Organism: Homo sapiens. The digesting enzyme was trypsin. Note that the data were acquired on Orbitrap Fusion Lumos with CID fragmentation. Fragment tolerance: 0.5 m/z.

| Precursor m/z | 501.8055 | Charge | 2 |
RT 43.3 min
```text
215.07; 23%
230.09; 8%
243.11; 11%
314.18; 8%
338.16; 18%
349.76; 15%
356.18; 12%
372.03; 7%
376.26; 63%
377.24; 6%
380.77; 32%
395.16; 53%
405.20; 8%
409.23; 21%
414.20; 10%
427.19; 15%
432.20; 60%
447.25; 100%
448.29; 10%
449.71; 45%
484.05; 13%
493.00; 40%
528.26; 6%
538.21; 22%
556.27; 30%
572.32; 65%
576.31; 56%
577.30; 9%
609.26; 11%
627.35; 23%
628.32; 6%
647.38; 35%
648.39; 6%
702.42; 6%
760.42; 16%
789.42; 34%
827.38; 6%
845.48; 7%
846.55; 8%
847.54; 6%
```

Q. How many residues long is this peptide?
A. It has 7 residues.

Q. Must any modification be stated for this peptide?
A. Yes, namely a TMT 6/10/11-plex tag on K7.

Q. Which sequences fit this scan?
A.
  EILAEAK[TMT6plex] [highly likely, 85%]
  ELLAEAK[TMT6plex] [less likely, 5%]
  ELIAEAK[TMT6plex] [less likely, 5%]

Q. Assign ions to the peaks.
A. 376.26 [y1 +K[TMT6plex]], 447.25 [y2 +A], 576.31 [y3 +E], 647.38 [y4 +A], 760.42 [y5 +L], 380.77 [y5 2+], 243.11 [b2 +EI], 356.18 [b3 +L], 427.19 [b4 +A], 556.27 [b5 +E], 627.35 [b6 +A], 338.16 [b3-H2O], 409.23 [b4-H2O], 538.21 [b5-H2O], 609.26 [b6-H2O], 215.07 [a2], 528.26 [a5], 493.00 [parent-H2O 2+], 377.24 [y1 isotope], 448.29 [y2 isotope], 577.30 [y3 isotope], 628.32 [b6 isotope], 648.39 [y4 isotope]

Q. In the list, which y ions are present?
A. y1, y2, y3, y4 and y5.

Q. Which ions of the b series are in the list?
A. b2, b3, b4, b5 and b6.

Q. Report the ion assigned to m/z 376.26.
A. It is y1 at m/z 376.26: the last residue (K), charge 1+.